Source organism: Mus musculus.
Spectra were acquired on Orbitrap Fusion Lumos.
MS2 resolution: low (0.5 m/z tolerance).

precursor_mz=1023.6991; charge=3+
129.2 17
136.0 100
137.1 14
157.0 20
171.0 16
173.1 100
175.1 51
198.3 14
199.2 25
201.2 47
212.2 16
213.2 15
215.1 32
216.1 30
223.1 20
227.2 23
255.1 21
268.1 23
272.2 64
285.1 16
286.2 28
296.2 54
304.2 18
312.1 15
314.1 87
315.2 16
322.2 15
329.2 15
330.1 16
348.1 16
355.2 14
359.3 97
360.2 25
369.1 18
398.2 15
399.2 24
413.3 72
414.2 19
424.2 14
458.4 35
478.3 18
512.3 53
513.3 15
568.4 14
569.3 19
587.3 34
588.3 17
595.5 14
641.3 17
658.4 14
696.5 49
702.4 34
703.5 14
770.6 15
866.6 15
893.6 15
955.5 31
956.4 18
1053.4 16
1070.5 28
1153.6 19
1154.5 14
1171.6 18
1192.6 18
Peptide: no peptide assigned